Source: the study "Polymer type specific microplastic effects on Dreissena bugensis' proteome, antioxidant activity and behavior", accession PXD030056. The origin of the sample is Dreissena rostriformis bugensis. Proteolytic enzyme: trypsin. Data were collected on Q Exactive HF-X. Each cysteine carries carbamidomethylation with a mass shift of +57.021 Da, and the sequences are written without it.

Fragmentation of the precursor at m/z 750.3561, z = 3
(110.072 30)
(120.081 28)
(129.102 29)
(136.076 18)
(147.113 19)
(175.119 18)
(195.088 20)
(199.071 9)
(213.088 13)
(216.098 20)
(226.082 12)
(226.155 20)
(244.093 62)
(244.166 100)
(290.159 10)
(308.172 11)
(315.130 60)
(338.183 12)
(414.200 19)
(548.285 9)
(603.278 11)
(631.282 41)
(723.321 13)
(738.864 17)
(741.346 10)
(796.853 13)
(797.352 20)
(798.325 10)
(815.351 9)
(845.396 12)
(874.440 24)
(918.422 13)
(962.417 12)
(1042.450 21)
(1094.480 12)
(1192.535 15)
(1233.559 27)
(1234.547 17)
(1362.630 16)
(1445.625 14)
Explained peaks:
immonium F	120.081
y1-H2O	129.102
y1	147.113
PD internal	213.088
a2	216.098
b2-H2O	226.082
y2-H2O	226.155
b2	244.093
y2	244.166
b3	315.130
b4	414.200
PDKFD internal	603.278
PDRFD internal	631.282
y12²⁺	738.864
y7	874.440
y11-NH3	1362.630
Best candidate: NEAVFPDPDKFDPDRFDPK - 90%
Formula: C102H145N25O33
Calculated monoisotopic mass: 2248.0437 Da
Error: +1.2 ppm
Neutral mass: 2248.046 Da
Residues the ladder does not order: N1-E2, F5-D7, P8-D12, P13-D17